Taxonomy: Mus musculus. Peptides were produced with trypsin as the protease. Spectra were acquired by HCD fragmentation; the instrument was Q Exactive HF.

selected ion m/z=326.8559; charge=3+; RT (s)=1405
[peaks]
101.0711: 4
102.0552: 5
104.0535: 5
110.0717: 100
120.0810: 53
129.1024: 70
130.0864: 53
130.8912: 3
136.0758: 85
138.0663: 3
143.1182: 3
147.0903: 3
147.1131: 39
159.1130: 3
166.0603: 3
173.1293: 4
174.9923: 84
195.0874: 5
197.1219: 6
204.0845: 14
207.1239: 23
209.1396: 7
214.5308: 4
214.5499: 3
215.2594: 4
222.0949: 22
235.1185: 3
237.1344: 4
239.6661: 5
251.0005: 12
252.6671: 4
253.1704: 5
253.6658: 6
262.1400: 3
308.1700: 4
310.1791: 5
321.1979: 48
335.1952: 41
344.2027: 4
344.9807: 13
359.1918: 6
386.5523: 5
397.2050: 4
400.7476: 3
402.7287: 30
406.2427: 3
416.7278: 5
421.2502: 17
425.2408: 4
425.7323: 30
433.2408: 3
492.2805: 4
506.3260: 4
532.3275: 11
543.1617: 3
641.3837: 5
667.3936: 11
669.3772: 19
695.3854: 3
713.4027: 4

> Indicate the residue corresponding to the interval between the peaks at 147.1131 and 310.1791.
The separation is 163.0660, consistent with tyrosine (Y) at residue mass 163.0633.

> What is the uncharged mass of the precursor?
That works out to 977.546 Da: (m/z − 1.00728) × 3.

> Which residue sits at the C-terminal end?
Lysine (K)

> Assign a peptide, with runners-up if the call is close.
HVRLYYK
Chance of being right: 0.99
Not ruled out: nothing close

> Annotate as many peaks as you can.
147.1131,y1
310.1791,y2
421.2502,y6^2
237.1344,b2
197.1219,b3^2
506.3260,b4
253.6658,b4^2
669.3772,b5
335.1952,b5^2
416.7278,b6^2
129.1024,y1-H2O
130.0864,y1-NH3
209.1396,a2
532.3275,int VRLY
110.0717,imm(H)
136.0758,imm(Y)

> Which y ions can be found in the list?
y1, y2 and y6.

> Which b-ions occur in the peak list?
b2, b3, b4, b5 and b6.

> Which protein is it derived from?
Threonine synthase-like 1 (Thnsl1, Q8BH55), residues 188 to 194.

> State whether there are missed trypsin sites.
The peptide has 1, after R3.